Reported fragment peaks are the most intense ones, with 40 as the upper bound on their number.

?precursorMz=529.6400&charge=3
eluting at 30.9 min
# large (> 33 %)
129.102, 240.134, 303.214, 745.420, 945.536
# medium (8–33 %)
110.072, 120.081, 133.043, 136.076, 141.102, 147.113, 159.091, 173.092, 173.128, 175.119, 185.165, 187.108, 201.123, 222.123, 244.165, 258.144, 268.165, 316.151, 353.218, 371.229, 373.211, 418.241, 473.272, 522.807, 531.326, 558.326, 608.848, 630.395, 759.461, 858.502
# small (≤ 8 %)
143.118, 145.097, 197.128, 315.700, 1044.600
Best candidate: EKITAVSLDVLDKR - 99%
Elemental formula: C69H123N19O23 | Calculated mass: 1585.9039 Da | Protein match: Pro-epidermal growth factor (EGF, P01133) | Residues: 200-213 | Taxon: Homo sapiens | Observed mass: 1585.898 Da | Residues the ladder does not order: E1-K2
What each peak is: 145.097 (internal TA-CO); 173.092 (internal TA); 173.128 (internal SL-CO); 175.119 (y1); 187.108 (internal VS); 201.123 (internal SL); 240.134 (b2-H2O); 258.144 (b2); 303.214 (y2); 315.700 (y5 2+); 316.151 (internal SLD); 353.218 (b3-H2O); 371.229 (b3); 373.211 (y6 2+); 418.241 (y3); 473.272 (y8 2+); 522.807 (y9 2+); 531.326 (y4); 558.326 (y10 2+); 608.848 (y11 2+); 630.395 (y5); 745.420 (y6); 858.502 (y7); 945.536 (y8); 1044.600 (y9)

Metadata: Sample source (organism): Homo sapiens. The data were collected using HCD fragmentation.